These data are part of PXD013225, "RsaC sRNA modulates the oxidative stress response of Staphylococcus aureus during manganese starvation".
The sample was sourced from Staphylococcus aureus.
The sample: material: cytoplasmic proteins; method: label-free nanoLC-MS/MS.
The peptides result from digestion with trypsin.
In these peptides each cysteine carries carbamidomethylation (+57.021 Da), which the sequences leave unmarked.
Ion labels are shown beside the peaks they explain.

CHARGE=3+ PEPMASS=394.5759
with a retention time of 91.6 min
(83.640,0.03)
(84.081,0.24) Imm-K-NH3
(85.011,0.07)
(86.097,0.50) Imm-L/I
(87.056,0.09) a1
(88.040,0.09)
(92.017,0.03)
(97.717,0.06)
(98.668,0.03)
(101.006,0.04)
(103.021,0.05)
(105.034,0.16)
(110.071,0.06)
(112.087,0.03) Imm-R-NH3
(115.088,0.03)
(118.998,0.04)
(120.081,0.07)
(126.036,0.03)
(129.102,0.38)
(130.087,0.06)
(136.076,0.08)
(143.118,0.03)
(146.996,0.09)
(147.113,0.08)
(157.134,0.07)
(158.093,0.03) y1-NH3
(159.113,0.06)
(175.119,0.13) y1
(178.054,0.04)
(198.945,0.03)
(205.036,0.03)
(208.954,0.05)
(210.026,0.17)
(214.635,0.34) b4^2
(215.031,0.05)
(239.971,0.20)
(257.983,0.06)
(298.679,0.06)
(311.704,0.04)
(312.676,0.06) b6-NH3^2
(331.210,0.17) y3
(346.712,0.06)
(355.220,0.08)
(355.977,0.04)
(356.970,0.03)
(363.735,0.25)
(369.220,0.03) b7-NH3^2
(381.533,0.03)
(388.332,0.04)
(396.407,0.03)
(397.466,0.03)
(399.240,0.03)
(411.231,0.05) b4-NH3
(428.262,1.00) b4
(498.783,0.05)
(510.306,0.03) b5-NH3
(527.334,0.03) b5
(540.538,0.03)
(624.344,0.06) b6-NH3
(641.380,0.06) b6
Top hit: NKKGVNLPGVR
Confidence: 0.99
Monoisotopic mass: 1180.7040 Da
Mass error: +1.5 ppm
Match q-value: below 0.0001
Organism: Staphylococcus aureus
Measured neutral mass: 1180.706 Da
Order not shown by the fragments: N1-G4, L7-P8, G9-V10